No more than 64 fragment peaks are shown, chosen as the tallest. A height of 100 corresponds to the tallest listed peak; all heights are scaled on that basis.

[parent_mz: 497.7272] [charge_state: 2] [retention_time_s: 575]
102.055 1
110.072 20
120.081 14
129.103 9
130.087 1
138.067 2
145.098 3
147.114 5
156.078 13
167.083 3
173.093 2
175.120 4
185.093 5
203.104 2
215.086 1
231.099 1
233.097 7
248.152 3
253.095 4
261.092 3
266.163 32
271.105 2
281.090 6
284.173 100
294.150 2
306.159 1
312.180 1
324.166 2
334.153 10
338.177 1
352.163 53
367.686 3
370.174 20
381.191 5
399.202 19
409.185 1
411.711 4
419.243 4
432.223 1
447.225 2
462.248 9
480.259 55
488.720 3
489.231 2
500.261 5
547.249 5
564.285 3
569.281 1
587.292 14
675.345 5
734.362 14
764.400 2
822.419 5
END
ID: EMFSTSHR (confident)
Modifications: none
Monoisotopic mass: 993.4338 Da
Backbone bonds with an ion: 5 of 7
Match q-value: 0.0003
Order not shown by the fragments: E1-M2, T5-S6
Peak annotations:
110.07  imm(H)
734.36  y6
120.08  imm(F)
587.29  y5
233.10  a2
500.26  y4
175.12  y1
261.09  b2
488.72  precursor-H2O++
367.69  y6++
294.15  y5++
312.18  y2
569.28  y5-H2O
102.06  a1

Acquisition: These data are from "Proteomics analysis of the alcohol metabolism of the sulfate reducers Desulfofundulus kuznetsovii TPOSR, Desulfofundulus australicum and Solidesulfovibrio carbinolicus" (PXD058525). Sample conditions: material: cells; genotype: wild type; treatment: electron donor: ethanol; dose: 20 mM; medium: sulfate basal medium with cobalt and vitamin B12; time: mid-exponential phase. Proteins were digested with trypsin. MS/MS on Orbitrap Exploris 480, fragmentation by HCD.